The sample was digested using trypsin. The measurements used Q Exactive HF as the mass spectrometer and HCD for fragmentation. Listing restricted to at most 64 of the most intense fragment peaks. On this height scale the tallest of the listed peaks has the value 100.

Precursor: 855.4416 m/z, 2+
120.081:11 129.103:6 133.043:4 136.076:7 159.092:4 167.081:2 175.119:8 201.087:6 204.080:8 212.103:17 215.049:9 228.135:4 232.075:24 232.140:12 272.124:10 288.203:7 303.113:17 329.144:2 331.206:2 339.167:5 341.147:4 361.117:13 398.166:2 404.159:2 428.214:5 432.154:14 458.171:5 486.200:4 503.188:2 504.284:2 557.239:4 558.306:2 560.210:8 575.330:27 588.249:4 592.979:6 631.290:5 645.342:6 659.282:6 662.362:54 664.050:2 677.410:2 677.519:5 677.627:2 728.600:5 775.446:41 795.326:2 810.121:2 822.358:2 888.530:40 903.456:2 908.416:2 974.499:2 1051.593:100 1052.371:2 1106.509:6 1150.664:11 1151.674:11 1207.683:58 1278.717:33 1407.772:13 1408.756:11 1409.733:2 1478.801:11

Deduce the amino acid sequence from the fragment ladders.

The neutral mass of the precursor (m/z 855.4416, 2+) is 1708.869 Da.

The y ladder begins at 19.018 (water plus a proton) and is read from the C-terminus:
y1 175.119: +156.101 = R
y2 232.140: +57.021 = G
y3 331.206: +99.066 = V
y5 575.330: +244.124 = a gap that may be F + P, or L/I + M (this step gives no order)
y6 662.362: +87.032 = S
y7 775.446: +113.084 = L/I
y8 888.530: +113.084 = L/I
y9 1051.593: +163.063 = Y
y10 1150.664: +99.071 = V
y11 1207.683: +57.019 = G
y12 1278.717: +71.034 = A
y13 1407.772: +129.055 = E
y14 1478.801: +71.029 = A
End of the y ladder to MH+: 231.07 = a gap that may be A + C(+57.02) (this step gives no order)

b ladder from the N-terminus, baseline proton = 1.007:
b2 232.075: +231.068 = a gap that may be A + C(+57.02) (this step gives no order)
b3 303.113: +71.038 = A
b4 432.154: +129.041 = E
b5 503.188: +71.034 = A
b6 560.210: +57.022 = G
b7 659.282: +99.072 = V

Reading, N- to C-terminus: <gap 231.068>AEAGVYLLS<gap 244.124>VGR (unresolved stretches are given as masses). Leu and Ile weigh the same, so both are written L.

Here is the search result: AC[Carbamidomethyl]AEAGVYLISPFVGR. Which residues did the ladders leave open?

231.068 = AC[Carbamidomethyl] (calculated 231.068)
244.124 = PF (calculated 244.121)
The whole peptide comes to 1708.861 Da, against 1708.869 measured.

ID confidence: 99%
Interpreted peaks:
m/z 175.119: y1 +R
m/z 232.140: y2 +G
m/z 331.206: y3 +V
m/z 575.330: y5 +PF
m/z 662.362: y6 +S
m/z 775.446: y7 +I
m/z 888.530: y8 +L
m/z 1051.593: y9 +Y
m/z 1150.664: y10 +V
m/z 1207.683: y11 +G
m/z 1278.717: y12 +A
m/z 1407.772: y13 +E
m/z 1478.801: y14 +A
m/z 232.075: b2 +AC[Carbamidomethyl]
m/z 303.113: b3 +A
m/z 432.154: b4 +E
m/z 503.188: b5 +A
m/z 560.210: b6 +G
m/z 659.282: b7 +V
m/z 558.306: y5-NH3
m/z 645.342: y6-NH3
m/z 204.080: a2
m/z 404.159: a4
m/z 631.290: a7
m/z 201.087: int AE
m/z 228.135: int AGV
m/z 272.124: int AEA
m/z 329.144: int AEAG
m/z 361.117: int C[Carbamidomethyl]AE
m/z 120.081: imm(F)
m/z 133.043: imm(C(cam))
m/z 136.076: imm(Y)
m/z 1151.674: y10+i